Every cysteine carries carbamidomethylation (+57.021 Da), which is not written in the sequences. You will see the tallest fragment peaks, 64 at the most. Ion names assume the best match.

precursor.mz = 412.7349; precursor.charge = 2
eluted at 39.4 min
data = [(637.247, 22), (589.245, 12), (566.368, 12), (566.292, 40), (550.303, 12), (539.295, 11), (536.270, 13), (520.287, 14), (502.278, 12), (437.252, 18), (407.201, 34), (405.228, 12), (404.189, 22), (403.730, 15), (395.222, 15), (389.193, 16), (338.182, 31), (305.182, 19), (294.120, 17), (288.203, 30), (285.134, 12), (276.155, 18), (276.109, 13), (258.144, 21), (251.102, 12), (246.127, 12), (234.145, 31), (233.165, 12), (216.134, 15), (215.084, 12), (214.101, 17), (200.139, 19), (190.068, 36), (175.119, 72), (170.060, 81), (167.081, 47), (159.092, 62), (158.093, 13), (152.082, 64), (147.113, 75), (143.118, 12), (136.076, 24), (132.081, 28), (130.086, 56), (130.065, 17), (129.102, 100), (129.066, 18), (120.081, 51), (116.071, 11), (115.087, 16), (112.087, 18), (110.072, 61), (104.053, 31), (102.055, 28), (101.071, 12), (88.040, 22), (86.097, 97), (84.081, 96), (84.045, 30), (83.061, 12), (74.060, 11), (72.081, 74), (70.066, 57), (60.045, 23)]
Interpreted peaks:
y1 +K 147.113
y2 +S 234.145
y3 +A 305.182
b2 +(ac)-HN 294.120
b3 +L 407.201
b4 +L 520.287
y1-H2O 129.102
y1-NH3 130.086
y2-H2O 216.134
b2-H2O 276.109
b3-H2O 389.193
b4-H2O 502.278
a1 152.082
precursor-H2O^2+ 403.730
S immonium 60.045
K-NH3 immonium 84.081
L/I immonium 86.097
H immonium 110.072
Best candidate: (ac)-HNLLASK (probable)
Precursor mass error: +0.1 ppm; Matched intensity: 39%; Cleavages seen: 5 of 6; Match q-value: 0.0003; Protein's organism: Mus musculus; Observed mass: 823.455 Da; Residues whose order the peaks leave open: H1-N2

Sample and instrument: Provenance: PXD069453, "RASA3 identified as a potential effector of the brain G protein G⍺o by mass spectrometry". The sample was sourced from Mus musculus. Sample details: material: whole brain lysate immunoprecipitate; treatment: anti-Gαo IP, GDP; dose: 100 µM nucleotide; extract: gel plug in-gel tryptic digest. Proteolytic enzyme: trypsin. Mass spectrometer: Q Exactive Plus. Fragmentation method: HCD.